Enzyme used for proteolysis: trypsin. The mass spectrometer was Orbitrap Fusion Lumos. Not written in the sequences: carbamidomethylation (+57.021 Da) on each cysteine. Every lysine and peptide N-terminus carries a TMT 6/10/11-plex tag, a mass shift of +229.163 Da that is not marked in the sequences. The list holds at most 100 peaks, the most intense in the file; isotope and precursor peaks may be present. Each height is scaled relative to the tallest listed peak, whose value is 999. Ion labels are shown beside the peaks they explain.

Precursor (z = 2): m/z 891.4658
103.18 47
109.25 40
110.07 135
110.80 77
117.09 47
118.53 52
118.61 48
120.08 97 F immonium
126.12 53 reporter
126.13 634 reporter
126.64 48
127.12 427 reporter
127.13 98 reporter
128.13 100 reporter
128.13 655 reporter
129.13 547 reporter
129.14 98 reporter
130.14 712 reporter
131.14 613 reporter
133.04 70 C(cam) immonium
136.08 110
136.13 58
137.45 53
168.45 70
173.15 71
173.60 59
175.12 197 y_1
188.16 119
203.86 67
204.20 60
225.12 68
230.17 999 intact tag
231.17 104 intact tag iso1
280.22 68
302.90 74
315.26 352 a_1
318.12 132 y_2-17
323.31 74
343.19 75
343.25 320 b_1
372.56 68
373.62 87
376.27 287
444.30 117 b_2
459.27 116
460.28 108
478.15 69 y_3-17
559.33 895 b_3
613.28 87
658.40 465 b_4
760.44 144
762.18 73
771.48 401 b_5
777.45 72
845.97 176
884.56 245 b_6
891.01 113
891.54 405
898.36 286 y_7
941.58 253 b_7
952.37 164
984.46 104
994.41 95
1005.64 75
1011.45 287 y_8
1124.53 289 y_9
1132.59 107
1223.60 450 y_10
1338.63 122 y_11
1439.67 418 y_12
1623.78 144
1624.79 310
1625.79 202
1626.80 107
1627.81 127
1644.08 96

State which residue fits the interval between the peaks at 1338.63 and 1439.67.
They sit 101.04 apart, and that matches threonine (T) (residue mass 101.05).

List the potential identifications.
ITDVIIGFQACCR, probability 0.99

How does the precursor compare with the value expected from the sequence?
The deviation from the calculated m/z of 891.4656 is +0.2 ppm.

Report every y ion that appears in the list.
y1, y7, y8, y9, y10, y11 and y12.

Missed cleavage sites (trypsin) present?
Missed sites: 0.

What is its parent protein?
Myosin-9 (MYH9, A0ABI7YXZ1), residues 800 to 812.